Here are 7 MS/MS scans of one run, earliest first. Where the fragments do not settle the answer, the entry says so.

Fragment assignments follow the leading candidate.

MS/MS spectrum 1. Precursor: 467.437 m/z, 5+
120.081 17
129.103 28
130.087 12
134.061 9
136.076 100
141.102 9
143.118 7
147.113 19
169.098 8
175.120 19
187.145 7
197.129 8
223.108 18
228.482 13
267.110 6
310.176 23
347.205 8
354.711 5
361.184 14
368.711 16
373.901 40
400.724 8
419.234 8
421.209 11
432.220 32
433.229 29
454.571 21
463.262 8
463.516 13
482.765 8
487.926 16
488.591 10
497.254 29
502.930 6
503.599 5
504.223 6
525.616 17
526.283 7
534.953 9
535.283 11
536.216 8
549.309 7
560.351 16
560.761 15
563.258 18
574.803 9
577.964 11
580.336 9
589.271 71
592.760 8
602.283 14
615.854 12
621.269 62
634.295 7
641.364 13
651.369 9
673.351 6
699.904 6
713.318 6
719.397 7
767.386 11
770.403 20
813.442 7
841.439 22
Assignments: no ion series assigned
Peptide candidates: no confident match

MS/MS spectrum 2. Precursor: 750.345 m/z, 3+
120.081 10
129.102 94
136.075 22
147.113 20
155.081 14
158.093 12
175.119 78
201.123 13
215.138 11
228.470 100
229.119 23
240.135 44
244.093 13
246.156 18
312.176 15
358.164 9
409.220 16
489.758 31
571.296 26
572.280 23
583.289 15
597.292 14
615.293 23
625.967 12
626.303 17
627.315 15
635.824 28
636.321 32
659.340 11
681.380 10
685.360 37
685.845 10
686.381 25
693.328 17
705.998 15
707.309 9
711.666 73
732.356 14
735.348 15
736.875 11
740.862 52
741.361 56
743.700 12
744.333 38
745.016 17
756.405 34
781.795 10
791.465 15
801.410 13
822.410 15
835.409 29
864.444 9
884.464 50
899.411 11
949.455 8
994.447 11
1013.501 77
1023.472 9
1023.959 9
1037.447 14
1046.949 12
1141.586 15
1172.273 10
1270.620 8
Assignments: y1 (175.119) | y6 (835.409) | y7 (949.455) | y14^3 (625.967) | y16^3 (711.666) | b2 (244.093) | b11^2 (707.309) | b16^2 (1037.447) | y1-17 (158.093) | y15-17^2 (994.447) | precursor-17^3 (744.333) | immonium F (120.081) | y14^3 M+1 (626.303)
Peptide candidates:
1. DQEERERNNQNPWTFER selected as M+1 - fairly confident, 85%
Mods: none | Formula: C93H138N32O34 | Monoisotopic mass: 2247.0053 Da | Intensity explained: 21% | Cleavages seen: 6 of 16 | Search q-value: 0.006

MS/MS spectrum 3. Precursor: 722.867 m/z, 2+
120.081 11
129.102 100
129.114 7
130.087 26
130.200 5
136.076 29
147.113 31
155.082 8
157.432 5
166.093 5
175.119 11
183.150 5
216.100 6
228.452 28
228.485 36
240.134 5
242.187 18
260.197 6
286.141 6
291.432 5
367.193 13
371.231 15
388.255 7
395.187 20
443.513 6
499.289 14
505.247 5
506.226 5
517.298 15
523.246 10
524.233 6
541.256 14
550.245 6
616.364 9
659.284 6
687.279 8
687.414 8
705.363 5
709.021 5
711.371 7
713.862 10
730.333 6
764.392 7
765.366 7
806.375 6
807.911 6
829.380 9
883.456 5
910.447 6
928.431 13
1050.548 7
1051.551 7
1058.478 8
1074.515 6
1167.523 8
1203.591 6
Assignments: y1 (147.113) | y2 (260.197) | y3 (388.255) | y4 (517.298) | y5 (616.364) | y9 (1050.548) | b2 (242.187) | b3 (395.187) | b8 (928.431) | y1-18 (129.102) | y1-17 (130.087) | y3-17 (371.231) | y4-18 (499.289) | b10-18 (1167.523) | a3 (367.193) | precursor-18^2 (713.862) | immonium Y (136.076) | y9 M+1 (1051.551)
Peptide candidates:
1. LKEYEAAVEQLK, carrying an aluminium ion in place of three protons (+23.958 Da) at an undetermined site - fairly confident, 90%

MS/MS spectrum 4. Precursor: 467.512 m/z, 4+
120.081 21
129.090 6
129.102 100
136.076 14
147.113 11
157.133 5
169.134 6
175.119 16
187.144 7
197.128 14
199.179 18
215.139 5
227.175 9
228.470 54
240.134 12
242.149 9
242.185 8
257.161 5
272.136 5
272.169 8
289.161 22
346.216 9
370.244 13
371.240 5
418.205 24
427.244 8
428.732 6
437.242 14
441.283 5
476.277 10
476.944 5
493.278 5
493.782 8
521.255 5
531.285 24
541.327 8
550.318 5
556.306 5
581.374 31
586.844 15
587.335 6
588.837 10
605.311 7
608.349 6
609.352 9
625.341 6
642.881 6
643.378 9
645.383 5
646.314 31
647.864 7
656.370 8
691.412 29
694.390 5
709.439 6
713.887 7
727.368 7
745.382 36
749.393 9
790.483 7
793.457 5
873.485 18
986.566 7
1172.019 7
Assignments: y1 (175.119) | y2 (289.161) | y3 (418.205) | y4 (531.285) | y5 (646.314) | y6 (745.382) | y7 (873.485) | y7^2 (437.242) | y8 (986.566) | y8^2 (493.782) | y9^2 (550.318) | y11^2 (656.370) | y12^2 (713.887) | y13^2 (749.393) | b2 (257.161) | b3 (370.244) | b4 (441.283) | b5 (556.306) | y2-17 (272.136) | y6-18 (727.368) | y7-17^2 (428.732) | y9-18^2 (541.327) | y11-17^2 (647.864) | b2-17 (240.134) | b2-18^2 (120.081)
Peptide candidates:
1. KQLADET(-h2o)LLKVDLENR - tentative, 55%
2. KQLADE(-h2o)TLLKVDLENR - doubtful, 35%

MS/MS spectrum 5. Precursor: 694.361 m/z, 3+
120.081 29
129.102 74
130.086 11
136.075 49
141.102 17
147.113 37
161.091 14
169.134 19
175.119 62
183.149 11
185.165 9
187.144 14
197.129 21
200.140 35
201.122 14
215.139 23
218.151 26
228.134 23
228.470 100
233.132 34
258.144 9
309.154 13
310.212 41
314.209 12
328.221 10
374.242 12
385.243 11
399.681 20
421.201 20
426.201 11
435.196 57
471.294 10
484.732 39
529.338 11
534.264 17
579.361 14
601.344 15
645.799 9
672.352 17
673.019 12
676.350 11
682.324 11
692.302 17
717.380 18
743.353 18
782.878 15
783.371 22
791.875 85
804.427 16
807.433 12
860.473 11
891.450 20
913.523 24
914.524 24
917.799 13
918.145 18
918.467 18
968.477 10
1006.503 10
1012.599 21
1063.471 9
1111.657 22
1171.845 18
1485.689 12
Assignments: y1 (147.113) | y2 (218.151) | y4 (374.242) | y8 (717.380) | y9 (804.427) | y10 (891.450) | y17 (1485.689) | y17^2 (743.353) | y18^2 (791.875) | b2 (215.139) | b3 (328.221) | y1-18 (129.102) | y1-17 (130.086) | y2-18 (200.140) | y2-17 (201.122) | y18-18^2 (782.878) | y18-17^2 (783.371) | b2-18 (197.129) | b3-18 (310.212) | a2 (187.144) | internal GVA (228.134) | internal PPGG (309.154) | internal TLV (314.209) | internal TLVA (385.243)
Peptide candidates:
1. LTLVAPPGGPNGDSSGGTQGVAK selected as M+1 - fairly confident, 90%
Mods: none | Formula: C88H146N26O32 | Monoisotopic mass: 2079.0596 Da | Intensity explained: 40% | Cleavages seen: 10 of 22 | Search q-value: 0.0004

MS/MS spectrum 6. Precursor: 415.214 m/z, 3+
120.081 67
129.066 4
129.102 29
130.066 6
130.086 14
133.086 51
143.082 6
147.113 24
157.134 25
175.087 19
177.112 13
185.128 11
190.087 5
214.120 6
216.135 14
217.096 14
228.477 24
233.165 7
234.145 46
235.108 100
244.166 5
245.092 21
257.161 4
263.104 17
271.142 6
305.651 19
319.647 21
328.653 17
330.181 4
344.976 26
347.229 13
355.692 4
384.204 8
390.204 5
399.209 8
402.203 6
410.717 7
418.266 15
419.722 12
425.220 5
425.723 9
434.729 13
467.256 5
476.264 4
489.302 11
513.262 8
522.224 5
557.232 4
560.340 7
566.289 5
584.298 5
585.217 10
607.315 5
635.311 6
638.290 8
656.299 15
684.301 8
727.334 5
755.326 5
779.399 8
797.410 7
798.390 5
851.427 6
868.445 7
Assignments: no ion series assigned
Peptide candidates: no reliable match

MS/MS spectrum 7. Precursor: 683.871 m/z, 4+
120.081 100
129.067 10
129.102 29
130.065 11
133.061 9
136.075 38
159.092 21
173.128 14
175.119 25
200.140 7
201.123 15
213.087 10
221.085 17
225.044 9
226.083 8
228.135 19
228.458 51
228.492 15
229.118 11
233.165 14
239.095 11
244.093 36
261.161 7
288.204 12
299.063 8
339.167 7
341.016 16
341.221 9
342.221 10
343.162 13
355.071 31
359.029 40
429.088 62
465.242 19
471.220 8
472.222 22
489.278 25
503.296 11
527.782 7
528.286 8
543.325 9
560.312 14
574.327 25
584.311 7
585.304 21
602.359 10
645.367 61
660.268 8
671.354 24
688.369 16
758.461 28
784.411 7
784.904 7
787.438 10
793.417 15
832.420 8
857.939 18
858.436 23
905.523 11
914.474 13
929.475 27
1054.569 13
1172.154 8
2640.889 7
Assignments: y1 (175.119) | y2 (288.204) | y4 (503.296) | y5 (574.327) | y6 (645.367) | y7 (758.461) | y8 (905.523) | b12^2 (671.354) | b14^2 (793.417) | b15^2 (857.939) | b16^2 (914.474) | b14-18^2 (784.411) | b14-17^2 (784.904) | internal LNI (341.221) | immonium F (120.081) | b15^2 M+1 (858.436)
Peptide candidates:
1. IKN(deam)GTLNIKQDDPFELFIAATNIR - leaning, 65%
2. IKNGTLN(deam)IKQDDPFELFIAATNIR - doubtful, 15%

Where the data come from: The sample under study is from Homo sapiens. Sample conditions: strain: HEK-293T; material: nuclear extract; extract: mNeonGreen-Trap immunoprecipitation. The protein sample was treated with trypsin for digestion. Spectra from Orbitrap Exploris 480, fragmentation method HCD.